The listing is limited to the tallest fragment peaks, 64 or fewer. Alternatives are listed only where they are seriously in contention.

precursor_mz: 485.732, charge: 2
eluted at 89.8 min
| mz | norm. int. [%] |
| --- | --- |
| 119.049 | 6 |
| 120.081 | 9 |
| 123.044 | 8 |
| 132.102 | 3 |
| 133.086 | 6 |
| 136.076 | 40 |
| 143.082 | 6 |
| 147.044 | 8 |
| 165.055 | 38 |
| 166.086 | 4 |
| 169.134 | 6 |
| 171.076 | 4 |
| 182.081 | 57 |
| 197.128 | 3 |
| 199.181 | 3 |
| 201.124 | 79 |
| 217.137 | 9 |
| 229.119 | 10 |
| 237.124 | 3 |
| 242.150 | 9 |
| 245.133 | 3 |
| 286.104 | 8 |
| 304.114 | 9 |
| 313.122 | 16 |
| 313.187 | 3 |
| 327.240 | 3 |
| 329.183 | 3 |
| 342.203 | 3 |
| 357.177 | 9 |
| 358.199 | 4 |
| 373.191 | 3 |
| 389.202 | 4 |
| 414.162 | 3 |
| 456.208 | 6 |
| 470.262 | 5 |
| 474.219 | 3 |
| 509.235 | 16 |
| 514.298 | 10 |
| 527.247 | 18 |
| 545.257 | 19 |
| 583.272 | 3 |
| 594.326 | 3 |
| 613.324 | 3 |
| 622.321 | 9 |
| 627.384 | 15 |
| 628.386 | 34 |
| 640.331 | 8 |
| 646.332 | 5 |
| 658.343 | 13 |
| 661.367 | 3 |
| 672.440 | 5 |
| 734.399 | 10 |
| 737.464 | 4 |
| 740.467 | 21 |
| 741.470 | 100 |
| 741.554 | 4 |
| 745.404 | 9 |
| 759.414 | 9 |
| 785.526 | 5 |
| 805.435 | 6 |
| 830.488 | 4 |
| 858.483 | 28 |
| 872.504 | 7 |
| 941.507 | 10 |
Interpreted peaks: 182.081 y1+ +Y | 313.122 y2+ +M | 304.114 b3+ +STD | 474.219 b5+ +IG | 545.257 b6+ +A | 658.343 b7+ +L | 171.076 b2-H2O+ | 286.104 b3-H2O+ | 456.208 b5-H2O+ | 527.247 b6-H2O+ | 640.331 b7-H2O+ | 242.150 internal IGA | 357.177 internal DIGA | 373.191 internal GALM | 136.076 imm(Y)
Candidates, best first:
- STDIGALMY (99%)
Calculated monoisotopic mass: 969.4477 Da
Intensity explained: 29%
Backbone bonds with an ion: 5 of 8
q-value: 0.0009

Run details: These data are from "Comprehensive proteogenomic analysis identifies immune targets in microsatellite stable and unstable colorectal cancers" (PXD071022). Taxonomy: Homo sapiens. Measurement was carried out with no protease digestion. Which instrument? Orbitrap Ascend.